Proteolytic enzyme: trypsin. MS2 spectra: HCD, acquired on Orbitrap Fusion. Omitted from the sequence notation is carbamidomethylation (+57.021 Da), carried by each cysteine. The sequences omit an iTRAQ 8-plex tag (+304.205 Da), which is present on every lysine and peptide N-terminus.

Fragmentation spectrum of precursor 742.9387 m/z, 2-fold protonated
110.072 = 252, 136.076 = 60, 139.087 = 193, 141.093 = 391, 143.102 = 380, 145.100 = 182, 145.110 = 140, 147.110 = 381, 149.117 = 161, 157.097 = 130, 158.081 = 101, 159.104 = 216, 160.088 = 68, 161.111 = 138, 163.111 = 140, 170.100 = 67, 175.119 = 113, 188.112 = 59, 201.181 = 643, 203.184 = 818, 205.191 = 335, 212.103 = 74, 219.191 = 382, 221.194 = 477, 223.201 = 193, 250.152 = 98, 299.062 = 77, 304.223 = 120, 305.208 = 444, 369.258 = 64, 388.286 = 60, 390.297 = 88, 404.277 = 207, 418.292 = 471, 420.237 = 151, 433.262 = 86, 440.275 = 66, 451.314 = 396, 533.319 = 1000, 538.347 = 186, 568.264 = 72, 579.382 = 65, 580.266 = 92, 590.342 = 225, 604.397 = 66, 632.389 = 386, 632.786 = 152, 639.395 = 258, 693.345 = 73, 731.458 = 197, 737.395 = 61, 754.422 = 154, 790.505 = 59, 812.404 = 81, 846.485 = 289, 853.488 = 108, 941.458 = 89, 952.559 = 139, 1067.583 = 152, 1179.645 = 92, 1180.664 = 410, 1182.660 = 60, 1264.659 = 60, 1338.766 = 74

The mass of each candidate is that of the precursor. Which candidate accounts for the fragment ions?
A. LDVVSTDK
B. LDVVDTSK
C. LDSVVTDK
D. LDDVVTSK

Candidate B: LDVVDTSK.

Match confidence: near certain
Peak identities: 533.319 = b2, 418.292 = b1, 451.314 = y1, 632.389 = b3, 846.485 = b5, 639.395 = y3, 731.458 = b4, 538.347 = y2, 754.422 = y4, 1067.583 = y7, 952.559 = y6, 853.488 = y5, 390.297 = a1, 604.397 = a3, 737.395 = y4-NH3